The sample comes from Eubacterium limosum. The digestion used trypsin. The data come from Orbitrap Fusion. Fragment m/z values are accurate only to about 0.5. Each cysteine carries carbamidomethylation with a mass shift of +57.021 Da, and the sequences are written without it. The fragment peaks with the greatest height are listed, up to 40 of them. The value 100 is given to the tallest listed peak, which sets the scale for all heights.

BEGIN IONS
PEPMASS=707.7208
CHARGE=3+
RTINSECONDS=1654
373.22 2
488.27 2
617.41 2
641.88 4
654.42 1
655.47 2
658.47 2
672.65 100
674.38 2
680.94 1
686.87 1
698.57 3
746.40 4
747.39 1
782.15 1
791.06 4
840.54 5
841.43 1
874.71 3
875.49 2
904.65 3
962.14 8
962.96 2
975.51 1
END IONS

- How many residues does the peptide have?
  The peptide is 18 residues long.

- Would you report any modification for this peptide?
  Negative.

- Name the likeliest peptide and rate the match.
  VVDKVEVTIYTKEEDVVR
Assignment confidence: firm

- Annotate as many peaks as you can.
  746.40 [y6], 791.06 [y13++], 840.54 [y14++], 904.65 [y15++], 962.14 [y16++], 641.88 [y16+++], 747.39 [y6 M+1]

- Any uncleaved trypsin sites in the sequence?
  2 found, after K4 and K12.